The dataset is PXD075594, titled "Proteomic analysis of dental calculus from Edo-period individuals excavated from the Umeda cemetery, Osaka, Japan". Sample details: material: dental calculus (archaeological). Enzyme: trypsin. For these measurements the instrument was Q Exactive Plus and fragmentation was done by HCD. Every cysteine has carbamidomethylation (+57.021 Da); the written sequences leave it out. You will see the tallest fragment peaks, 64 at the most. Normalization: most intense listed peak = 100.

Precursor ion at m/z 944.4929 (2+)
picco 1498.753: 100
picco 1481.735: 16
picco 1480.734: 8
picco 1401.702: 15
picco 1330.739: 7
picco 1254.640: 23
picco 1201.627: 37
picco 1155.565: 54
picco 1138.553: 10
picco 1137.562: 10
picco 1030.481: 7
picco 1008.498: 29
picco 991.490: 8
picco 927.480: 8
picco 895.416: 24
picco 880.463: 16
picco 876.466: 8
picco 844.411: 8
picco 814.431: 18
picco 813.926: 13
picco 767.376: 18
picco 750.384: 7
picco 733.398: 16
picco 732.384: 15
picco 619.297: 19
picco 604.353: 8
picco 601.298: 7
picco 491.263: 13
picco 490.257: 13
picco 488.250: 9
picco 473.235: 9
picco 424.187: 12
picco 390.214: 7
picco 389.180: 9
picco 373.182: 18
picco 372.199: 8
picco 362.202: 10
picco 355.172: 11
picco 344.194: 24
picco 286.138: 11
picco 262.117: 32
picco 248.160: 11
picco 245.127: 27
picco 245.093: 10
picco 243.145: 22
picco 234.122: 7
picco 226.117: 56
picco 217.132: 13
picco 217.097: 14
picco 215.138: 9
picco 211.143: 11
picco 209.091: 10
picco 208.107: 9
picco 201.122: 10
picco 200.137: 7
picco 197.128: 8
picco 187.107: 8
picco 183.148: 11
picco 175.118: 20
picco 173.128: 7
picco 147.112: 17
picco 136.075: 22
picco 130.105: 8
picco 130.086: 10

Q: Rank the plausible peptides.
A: FNKPFVFLM[+31.9898]IEQNTK
P(correct): 90%

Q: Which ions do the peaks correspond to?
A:
ion	m/z
y1-NH3	130.086
y1	147.112
PF-CO internal	217.132
a2	234.122
NK internal	243.145
b2-NH3	245.093
PF internal	245.127
y2	248.160
b2	262.117
y3-H2O	344.194
y3	362.202
b3-H2O	372.199
b3-NH3	373.182
b3	390.214
FLM[+31.9898] internal	424.187
y4-NH3	473.235
y4	490.257
PFVF internal	491.263
y5	619.297
y6	732.384
b6	733.398
PFVFLM[+31.9898] internal	767.376
y13++	813.926
y13++ M+1	814.431
b7	880.463
y7	895.416
y8	1008.498
y9-H2O	1137.562
y9	1155.565
y10	1254.640
y11	1401.702
y12-H2O	1480.734
y12-NH3	1481.735
y12	1498.753

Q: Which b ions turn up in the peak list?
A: b2, b3, b6 and b7.

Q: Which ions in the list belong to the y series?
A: y1, y2, y3, y4, y5, y6, y7, y8, y9, y10, y11, y12 and y13.

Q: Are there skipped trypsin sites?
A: Count: 0.

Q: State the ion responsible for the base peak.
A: m/z 1498.753, ion y12, the last 12 residues (PFVFLMIEQNTK), charge 1+.